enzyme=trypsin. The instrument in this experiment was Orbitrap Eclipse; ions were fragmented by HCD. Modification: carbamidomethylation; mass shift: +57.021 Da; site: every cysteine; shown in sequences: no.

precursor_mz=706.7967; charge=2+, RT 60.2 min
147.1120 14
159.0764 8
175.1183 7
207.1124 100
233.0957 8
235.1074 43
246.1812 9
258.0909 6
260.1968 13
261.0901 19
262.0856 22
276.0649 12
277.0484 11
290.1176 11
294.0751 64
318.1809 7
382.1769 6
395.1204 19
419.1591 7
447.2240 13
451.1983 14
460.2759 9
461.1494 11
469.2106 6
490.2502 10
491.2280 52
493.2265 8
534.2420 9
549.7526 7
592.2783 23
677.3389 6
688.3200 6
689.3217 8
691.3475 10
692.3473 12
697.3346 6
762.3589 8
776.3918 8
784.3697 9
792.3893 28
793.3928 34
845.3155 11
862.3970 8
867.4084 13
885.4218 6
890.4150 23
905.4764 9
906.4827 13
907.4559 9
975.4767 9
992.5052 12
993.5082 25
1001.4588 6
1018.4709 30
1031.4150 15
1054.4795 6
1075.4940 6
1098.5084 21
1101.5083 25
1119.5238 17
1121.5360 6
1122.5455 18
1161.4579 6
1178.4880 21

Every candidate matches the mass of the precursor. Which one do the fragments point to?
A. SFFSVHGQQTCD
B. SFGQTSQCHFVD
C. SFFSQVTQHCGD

(A)
Count of matched b and y ions: 12 for A, 2 for B and 5 for C.

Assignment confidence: near certain, 99%
Identified fragments:
207.1124  a(2)+
235.1074  b(2)+
262.0856  TC internal
276.0649  y(2)-H2O+
294.0751  y(2)+
382.1769  b(3)+
395.1204  y(3)+
451.1983  b(4)-H2O+
469.2106  b(4)+
762.3589  b(7)+
845.3155  y(7)+
890.4150  b(8)+
1001.4588  b(9)-NH3+
1018.4709  b(9)+
1031.4150  y(9)+
1101.5083  b(10)-H2O+
1119.5238  b(10)+
1161.4579  y(10)-NH3+
1178.4880  y(10)+